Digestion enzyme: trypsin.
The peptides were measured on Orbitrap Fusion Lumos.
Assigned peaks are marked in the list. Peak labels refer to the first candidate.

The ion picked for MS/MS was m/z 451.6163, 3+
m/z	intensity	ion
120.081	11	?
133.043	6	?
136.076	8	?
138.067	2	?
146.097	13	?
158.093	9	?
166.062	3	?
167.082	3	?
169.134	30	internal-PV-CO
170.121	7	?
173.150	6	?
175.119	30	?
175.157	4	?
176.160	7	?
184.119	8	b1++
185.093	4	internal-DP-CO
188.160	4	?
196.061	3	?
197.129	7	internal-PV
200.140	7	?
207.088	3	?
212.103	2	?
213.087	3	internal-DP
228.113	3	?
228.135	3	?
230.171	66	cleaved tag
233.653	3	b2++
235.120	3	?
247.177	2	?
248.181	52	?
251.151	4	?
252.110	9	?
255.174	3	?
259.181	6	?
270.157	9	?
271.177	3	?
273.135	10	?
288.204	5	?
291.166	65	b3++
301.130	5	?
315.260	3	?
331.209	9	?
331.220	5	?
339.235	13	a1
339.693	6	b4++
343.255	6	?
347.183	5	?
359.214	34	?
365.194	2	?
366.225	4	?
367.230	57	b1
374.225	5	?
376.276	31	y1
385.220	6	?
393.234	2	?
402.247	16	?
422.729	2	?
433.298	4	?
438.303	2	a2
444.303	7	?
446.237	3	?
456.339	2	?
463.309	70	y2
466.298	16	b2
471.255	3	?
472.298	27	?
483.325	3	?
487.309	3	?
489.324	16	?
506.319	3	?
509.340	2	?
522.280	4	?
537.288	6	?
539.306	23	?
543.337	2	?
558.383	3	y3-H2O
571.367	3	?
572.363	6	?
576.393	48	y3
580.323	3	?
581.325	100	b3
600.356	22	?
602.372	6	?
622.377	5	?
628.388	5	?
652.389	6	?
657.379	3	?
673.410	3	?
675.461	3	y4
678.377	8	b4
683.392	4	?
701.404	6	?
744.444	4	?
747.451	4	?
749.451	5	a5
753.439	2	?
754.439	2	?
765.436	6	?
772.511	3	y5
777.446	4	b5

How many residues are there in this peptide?
The peptide is 8 residues long.

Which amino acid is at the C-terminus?
The residue is lysine (K).

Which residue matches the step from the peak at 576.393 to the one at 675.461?
A difference of 99.068 is observed; it matches valine (V), residue mass 99.068.

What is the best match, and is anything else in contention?
(tmt)-HVDPVISK(tmt)
Posterior probability: 99%
Alternative assignments: -
Likely interfering peptide: (tmt)-ELQTLHNLR, charge 3, m/z 451.60; its peaks: y1 175.119, y2 288.204, y3 402.247, b2 472.298, y4 539.306, b3 600.356, y5 652.389, b4 701.404, y6 753.439